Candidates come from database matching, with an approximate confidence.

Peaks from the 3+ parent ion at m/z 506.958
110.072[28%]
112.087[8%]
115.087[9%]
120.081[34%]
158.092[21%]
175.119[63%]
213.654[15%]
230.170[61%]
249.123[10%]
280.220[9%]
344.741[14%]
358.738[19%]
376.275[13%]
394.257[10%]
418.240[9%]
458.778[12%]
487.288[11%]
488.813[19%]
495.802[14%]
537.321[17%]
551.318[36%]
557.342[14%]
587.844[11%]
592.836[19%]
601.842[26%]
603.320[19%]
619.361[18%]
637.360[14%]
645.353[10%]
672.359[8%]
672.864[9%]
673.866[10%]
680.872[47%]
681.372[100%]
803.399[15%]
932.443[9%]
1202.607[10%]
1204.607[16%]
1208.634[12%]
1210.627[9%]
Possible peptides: {"(tmt)-K(tmt)EAEGQTAAR": "99%"}
Elemental formula: C58[13C]8H113N17[15N]2O21
Theoretical neutral mass: 1517.8567 Da
Intensity explained: 44%
Backbone bonds with an ion: 9 of 9
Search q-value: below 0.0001
Observed mass: 1517.852 Da
Residues whose order the peaks leave open: none
Annotated peaks: {"112.087": "immonium R-NH3", "158.092": "y1-NH3", "175.119": "y1", "230.170": "whole tag", "358.738": "b2++", "394.257": "b3++", "418.240": "y4", "458.778": "b4++", "487.288": "b5++", "551.318": "b6++", "592.836": "b7-H2O++", "601.842": "b7++", "603.320": "y6", "637.360": "b8++", "803.399": "y8", "932.443": "y9"}

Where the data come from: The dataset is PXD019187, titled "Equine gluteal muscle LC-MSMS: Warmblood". Species sampled: Equus caballus. Sample details: strain: Warmblood; material: gluteus medius muscle; mixed groups: myofibrillar myopathy and control horses in one TMT10 set; extract: RIPA buffer protein extract, tryptic peptides. Protease: trypsin. MS instrument: Q Exactive HF.